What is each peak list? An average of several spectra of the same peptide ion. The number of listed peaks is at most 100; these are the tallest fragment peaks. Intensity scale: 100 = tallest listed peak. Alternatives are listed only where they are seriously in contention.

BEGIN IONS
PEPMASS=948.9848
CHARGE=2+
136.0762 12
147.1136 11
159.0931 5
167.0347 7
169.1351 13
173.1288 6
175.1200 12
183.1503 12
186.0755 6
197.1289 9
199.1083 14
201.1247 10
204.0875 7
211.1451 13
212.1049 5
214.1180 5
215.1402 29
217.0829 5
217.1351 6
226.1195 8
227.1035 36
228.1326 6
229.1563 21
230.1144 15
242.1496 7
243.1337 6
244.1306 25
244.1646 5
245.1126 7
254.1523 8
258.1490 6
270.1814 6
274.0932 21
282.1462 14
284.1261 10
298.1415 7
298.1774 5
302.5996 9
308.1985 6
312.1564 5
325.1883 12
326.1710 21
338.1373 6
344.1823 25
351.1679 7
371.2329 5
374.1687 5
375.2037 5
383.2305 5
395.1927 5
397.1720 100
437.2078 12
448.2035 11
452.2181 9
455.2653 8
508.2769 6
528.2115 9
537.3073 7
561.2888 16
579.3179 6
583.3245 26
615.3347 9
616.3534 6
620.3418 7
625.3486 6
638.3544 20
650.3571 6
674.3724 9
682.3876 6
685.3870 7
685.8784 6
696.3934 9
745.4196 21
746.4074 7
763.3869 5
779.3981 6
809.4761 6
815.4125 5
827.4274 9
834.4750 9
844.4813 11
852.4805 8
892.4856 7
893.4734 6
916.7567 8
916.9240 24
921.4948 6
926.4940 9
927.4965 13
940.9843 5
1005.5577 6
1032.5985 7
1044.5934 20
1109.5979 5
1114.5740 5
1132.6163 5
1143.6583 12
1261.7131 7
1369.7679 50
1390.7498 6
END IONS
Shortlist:
  E[-18.0106]GLDMPEVSLVAILDADK | 99%
Mods: cyclisation to pyroglutamate on E1 | Cleavages seen: 12 of 17 | Protein match: UvrABC system protein B (uvrB, P0A8F8) | Location: 508-525 | Species: Escherichia coli
Annotated peaks: 397.17 b4 | 1369.77 y13 | 244.13 y2-18 | 745.42 y7 | 326.17 int. PEV | 1044.59 y10 | 561.29 y5 | 282.15 b3 | 1143.66 y11 | 147.11 y1 | 448.20 y4 | 844.48 y8 | 528.21 b5 | 674.37 y6 | 254.15 a3 | 245.11 y2-17 | 685.39 y13^2 | 685.88 y13^2+i | 893.47 y17^2 | 625.35 int. PEVSLV | 371.23 int. SLVA

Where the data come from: Sample source (organism): Escherichia coli. For these spectra the fragmentation method was HCD.